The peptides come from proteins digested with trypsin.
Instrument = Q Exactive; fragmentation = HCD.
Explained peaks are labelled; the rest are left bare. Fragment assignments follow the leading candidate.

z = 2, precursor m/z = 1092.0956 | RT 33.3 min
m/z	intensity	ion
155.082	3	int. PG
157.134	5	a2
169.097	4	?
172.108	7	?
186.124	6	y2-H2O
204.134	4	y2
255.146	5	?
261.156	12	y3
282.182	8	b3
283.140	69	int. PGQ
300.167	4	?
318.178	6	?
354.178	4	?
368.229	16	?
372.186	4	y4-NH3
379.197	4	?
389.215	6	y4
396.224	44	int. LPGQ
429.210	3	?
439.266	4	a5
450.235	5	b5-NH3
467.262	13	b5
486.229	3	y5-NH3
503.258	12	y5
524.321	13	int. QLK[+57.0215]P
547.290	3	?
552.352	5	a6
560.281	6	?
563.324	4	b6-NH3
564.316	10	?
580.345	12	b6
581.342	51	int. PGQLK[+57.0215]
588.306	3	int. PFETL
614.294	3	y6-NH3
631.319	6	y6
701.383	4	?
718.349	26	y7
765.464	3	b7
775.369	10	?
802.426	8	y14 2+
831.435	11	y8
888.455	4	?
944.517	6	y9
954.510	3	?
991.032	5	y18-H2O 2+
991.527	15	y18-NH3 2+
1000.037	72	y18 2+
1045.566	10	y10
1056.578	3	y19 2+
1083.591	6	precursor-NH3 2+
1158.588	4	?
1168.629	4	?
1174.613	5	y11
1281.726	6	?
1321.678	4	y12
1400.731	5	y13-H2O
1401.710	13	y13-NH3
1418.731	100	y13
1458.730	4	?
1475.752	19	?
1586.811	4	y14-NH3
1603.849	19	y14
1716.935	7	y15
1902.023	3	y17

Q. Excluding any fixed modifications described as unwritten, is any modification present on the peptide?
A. Yes, report carbamidomethylation on K7.

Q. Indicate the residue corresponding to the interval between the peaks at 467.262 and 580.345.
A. The residue matching the gap of 113.083 is leucine or isoleucine (L/I), residue mass 113.084.

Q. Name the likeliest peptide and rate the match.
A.
1. ALPGQLK[+57.0215]PFETLLSQNQGGK [90%]

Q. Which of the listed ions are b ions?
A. b3, b5, b6 and b7.